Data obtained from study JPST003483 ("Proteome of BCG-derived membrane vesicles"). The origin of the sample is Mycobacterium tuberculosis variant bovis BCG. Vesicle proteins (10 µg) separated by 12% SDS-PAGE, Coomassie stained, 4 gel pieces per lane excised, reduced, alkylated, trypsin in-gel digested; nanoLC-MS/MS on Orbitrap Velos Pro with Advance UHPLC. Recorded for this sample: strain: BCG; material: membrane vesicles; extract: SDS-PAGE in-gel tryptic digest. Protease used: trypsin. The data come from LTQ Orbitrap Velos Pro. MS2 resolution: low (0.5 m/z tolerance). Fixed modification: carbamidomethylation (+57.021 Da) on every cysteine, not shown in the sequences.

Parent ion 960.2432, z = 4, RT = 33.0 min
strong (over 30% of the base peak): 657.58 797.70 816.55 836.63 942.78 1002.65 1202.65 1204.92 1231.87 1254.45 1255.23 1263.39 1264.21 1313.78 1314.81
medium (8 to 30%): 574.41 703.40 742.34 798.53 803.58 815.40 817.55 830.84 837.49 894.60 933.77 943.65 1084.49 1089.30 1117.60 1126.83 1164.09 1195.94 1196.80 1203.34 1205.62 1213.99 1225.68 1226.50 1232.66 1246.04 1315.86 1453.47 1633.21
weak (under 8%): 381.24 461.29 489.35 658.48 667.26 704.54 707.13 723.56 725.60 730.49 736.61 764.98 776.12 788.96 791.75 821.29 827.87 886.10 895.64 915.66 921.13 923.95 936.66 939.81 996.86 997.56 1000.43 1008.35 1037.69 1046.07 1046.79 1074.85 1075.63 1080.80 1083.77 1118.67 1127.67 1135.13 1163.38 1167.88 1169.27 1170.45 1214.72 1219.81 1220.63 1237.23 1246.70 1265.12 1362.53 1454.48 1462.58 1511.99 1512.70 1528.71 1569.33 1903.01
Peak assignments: 461.29 y4+; 574.41 y5+ +L; 703.40 y6+ +E; 816.55 y7+ +I; 915.66 y8+ +V; 1002.65 y9+ +S; 1117.60 y10+ +D; 1313.78 y12+ +PV; 657.58 y12++; 836.63 y16++; 1205.62 y24++; 1528.71 b15+; 764.98 b15++; 815.40 b16++ +T; 894.60 b18++ +GT; 1084.49 b22++; 1163.38 b24++ +GT; 1213.99 b25++ +T; 1263.39 b26++ +V; 1633.21 b33++; 1225.68 b12-H2O+; 1226.50 b12-NH3+; 942.78 b19-H2O++; 1254.45 b26-H2O++; 1453.47 b30-H2O++; 704.54 y6+ isotope; 817.55 y7+ isotope; 1118.67 y10+ isotope; 1314.81 y12+ isotope
Candidates, best first:
1) FSQASVDSPRPAGEVTGTNPPAGTTVPVDSVIELQVSK - high, 90%
Mods: none; Elemental formula: C166H269N45O59; Theoretical neutral mass: 3836.9432 Da; Precursor mass error: +0.1 ppm; Cleavages seen: 15 of 37; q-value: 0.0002; Protein match: Serine/threonine-protein kinase PknB (pknB, P9WI81); Species: Mycobacterium tuberculosis; Observed mass: 3836.944 Da